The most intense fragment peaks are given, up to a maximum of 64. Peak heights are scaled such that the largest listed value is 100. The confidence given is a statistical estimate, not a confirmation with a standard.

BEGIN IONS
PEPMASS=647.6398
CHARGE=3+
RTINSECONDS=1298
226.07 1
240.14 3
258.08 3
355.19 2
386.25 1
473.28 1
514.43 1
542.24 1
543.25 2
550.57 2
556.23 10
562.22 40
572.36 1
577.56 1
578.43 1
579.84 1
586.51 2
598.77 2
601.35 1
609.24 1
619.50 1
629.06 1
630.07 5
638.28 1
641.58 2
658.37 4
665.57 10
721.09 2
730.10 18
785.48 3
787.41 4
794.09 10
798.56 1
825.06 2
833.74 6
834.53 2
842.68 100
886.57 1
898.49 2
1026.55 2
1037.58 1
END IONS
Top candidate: EQPQEASREVEGQSPNR (very strong, 99%)
Molecular formula: C77H125N27O32
Mass error: -0.4 ppm
Share of listed intensity explained: 82%
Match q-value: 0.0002
Labelled peaks: b(2)-H2O at 240.14 | b(2) at 258.08 | y(15)-H2O 3+ at 556.23 | y(15) 3+ at 562.22 | y(10) 2+ at 586.51 | y(11) 2+ at 630.07 | y(6) at 658.37 | y(12) 2+ at 665.57 | y(13)-H2O 2+ at 721.09 | y(13) 2+ at 730.10 | y(7) at 787.41 | y(14) 2+ at 794.09 | y(15) 2+ at 842.68

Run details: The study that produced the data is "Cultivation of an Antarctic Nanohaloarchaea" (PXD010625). Experimental condition: run type: fraction series; organism: Candidatus Nanohaloarchaeum antarcticus with Halorubrum lacusprofundi (enrichment co-culture); material: cells (whole cell protein extract); extract: SDS-PAGE gel slice, in-gel trypsin digest; fraction: gel slice 95-175 kDa. Enzymatic digestion was performed using trypsin. Acquired on Orbitrap Fusion Lumos. Fragments were measured at unit resolution, so match them within 0.5 m/z.